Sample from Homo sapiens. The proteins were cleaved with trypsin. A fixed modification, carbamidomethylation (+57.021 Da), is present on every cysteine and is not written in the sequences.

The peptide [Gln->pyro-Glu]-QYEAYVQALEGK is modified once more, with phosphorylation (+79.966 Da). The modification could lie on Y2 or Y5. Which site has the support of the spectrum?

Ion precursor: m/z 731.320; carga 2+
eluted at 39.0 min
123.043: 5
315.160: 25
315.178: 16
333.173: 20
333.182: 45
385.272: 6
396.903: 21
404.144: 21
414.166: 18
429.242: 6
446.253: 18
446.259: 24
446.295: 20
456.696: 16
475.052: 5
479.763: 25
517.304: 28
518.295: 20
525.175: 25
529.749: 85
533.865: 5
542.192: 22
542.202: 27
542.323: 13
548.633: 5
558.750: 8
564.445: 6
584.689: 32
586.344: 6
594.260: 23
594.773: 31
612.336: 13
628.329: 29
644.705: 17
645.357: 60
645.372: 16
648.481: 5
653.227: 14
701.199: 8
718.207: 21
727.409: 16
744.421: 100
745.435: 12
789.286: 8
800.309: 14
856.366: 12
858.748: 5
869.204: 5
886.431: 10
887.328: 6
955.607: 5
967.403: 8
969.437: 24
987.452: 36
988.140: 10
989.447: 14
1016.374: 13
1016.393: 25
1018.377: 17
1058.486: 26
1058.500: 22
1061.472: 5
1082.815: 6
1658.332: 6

Ion evidence (y9^2 at 529.749, y8 at 987.452 and y9 at 1058.486) fits Y5, not Y2. The modified site is Y5, giving [Gln->pyro-Glu]-QYEAY[Phospho]VQALEGK.

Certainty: 99%
Matched peaks: y7 = 744.421; y9^2 = 529.749; y6 = 645.357; y8 = 987.452; y6-17 = 628.329; y5 = 517.304; int(AY[Phospho]VQ) = 542.202; y9 = 1058.486; y3-18 = 315.160; y4 = 446.259; y8-18 = 969.437; y10^2 = 594.260; b3 = 404.144; b5 = 718.207; y3 = 333.173; b8 = 1016.374